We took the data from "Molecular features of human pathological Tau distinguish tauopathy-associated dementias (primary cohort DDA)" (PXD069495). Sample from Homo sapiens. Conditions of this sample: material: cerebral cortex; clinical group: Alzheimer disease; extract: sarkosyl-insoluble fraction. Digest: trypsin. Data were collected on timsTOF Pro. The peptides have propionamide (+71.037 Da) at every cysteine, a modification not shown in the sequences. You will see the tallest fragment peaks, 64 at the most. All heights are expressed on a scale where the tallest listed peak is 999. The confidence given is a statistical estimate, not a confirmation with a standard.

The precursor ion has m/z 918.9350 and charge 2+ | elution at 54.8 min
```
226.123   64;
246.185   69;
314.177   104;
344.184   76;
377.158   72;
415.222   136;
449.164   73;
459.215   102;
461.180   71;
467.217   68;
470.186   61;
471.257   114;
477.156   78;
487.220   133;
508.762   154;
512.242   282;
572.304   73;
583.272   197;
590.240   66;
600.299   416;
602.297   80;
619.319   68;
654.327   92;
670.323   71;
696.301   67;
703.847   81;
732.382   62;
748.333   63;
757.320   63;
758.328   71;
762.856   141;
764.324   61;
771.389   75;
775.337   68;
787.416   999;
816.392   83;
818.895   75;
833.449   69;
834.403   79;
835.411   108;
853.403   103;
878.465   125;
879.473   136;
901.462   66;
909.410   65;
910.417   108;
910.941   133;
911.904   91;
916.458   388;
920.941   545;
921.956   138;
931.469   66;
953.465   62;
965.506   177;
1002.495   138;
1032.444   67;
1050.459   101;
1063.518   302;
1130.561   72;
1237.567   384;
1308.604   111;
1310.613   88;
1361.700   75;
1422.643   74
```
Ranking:
  AEITNACFEPANQMVK (99%)
Elemental formula: C78H125N21O26S2 | Theoretical neutral mass: 1835.8546 Da | Explained intensity: 50% | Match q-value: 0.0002 | Observed mass: 1835.855 Da | Cleavage: one end was not made by the enzyme
Peak assignments:
y2	246.185
b3	314.177
int EIT	344.184
b4	415.222
int TNAC	461.180
b5-NH3	512.242
a6	572.304
b6-NH3	583.272
b6	600.299
y5-NH3	602.297
y5	619.319
b7-NH3	757.320
y7	787.416
y14++	818.895
parent-NH3++	910.417
y8	916.458
b9-H2O	1032.444
b9	1050.459
y9	1063.518
y10	1237.567
y11	1308.604
y12	1422.643